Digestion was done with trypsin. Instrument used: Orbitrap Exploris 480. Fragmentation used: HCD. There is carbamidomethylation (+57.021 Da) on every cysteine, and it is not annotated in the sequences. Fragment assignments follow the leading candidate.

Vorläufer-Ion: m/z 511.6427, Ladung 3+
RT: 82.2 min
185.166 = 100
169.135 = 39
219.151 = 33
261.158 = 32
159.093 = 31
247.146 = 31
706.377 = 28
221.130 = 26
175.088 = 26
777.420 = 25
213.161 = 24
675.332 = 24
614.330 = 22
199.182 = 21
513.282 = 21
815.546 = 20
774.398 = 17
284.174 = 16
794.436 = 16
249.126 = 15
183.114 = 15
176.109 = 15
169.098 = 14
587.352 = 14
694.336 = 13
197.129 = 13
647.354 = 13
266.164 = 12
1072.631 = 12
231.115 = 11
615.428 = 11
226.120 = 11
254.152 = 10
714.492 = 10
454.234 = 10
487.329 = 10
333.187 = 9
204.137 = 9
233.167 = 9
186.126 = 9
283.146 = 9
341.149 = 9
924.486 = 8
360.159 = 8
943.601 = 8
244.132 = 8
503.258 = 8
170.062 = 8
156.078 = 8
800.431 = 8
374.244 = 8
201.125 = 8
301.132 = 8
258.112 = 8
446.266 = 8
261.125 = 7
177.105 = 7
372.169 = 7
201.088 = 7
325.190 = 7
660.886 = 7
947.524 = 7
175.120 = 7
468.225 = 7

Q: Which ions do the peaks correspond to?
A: y2 = 261.16, y3 = 374.24, y4 = 487.33, y5 = 615.43, y6 = 714.49, y7 = 815.55, y8 = 943.60, y10²⁺ = 587.35, y11²⁺ = 660.89, b2 = 213.16, y2-NH3 = 244.13, a2 = 185.17

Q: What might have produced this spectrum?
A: VIFTEQTVKLINK
Confidence: 0.99
Could also be: none

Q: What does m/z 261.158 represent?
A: Ion: y2. m/z: 261.158. Corresponds to the last 2 residues (NK), charge 1+.